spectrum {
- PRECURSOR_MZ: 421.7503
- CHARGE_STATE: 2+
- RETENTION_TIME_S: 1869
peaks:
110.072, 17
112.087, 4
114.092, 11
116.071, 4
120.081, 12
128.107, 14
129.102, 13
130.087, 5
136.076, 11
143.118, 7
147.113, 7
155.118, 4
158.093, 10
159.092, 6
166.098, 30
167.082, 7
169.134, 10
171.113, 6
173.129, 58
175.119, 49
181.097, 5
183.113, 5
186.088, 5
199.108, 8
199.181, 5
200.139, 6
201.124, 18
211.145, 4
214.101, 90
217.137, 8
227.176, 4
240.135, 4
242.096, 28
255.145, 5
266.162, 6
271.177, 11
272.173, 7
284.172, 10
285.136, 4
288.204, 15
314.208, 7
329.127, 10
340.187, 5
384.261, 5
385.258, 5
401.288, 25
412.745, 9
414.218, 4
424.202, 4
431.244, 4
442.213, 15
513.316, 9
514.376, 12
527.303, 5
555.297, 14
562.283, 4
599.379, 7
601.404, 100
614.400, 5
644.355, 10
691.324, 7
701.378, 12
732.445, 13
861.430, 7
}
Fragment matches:
m/z 175.119: y1+
m/z 288.204: y2+
m/z 401.288: y3+
m/z 614.400: y5+
m/z 442.213: b4+
m/z 555.297: b5+
m/z 158.093: y1-NH3+
m/z 271.177: y2-NH3+
m/z 384.261: y3-NH3+
m/z 424.202: b4-H2O+
m/z 414.218: a4+
m/z 527.303: a5+
m/z 412.745: prec-H2O++
m/z 112.087: immonium R-NH3
Peptide: PMVNLIR
How sure: 0.60
Not ruled out: none
Observed mass: 841.486 Da
Likely also present: TVVTGIEMFHK (3+), giving y1+ 147.113, b2+ 201.124, y2+ 284.172, y3+ 431.244, y4+ 562.283, y5+ 691.324, y7+ 861.430

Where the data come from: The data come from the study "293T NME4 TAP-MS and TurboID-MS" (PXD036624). Source organism: Homo sapiens. The sample: strain: HEK293T; material: cells; treatment: bait: NME4. Peptides were produced with trypsin as the protease. Acquisition details: instrument Q Exactive HF, fragmentation HCD.